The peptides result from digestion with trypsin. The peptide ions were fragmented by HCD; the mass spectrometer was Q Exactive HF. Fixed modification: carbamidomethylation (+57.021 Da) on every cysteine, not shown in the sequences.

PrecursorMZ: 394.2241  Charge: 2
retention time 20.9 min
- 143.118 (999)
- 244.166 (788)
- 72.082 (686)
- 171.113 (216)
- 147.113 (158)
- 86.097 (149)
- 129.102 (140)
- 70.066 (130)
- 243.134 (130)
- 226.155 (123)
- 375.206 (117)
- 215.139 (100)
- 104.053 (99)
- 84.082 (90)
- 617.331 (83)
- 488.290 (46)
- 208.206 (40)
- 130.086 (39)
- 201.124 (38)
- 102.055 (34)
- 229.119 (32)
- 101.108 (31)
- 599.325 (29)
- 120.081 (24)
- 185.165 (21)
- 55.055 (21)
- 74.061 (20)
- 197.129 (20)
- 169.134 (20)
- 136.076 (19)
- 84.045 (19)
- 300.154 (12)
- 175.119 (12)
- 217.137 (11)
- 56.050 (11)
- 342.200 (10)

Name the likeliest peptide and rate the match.
- AVEIMPK (prob. 99%)

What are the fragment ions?
70.07 -> immonium P | 72.08 -> immonium V | 84.05 -> immonium E-H2O | 84.08 -> immonium K-NH3 | 86.10 -> immonium L/I | 101.11 -> immonium K | 102.06 -> immonium E | 104.05 -> immonium M | 129.10 -> y1-H2O | 130.09 -> y1-NH3 | 143.12 -> a2 | 147.11 -> y1 | 171.11 -> b2 | 201.12 -> internal VE-CO | 215.14 -> internal EI-CO | 226.16 -> y2-H2O | 229.12 -> internal VE | 243.13 -> internal EI | 244.17 -> y2 | 300.15 -> b3 | 342.20 -> internal VEI | 375.21 -> y3 | 488.29 -> y4 | 599.33 -> y5-H2O | 617.33 -> y5

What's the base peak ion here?
That peak, m/z 143.118, is a2: the first 2 residues (AV), charge 1+, minus CO.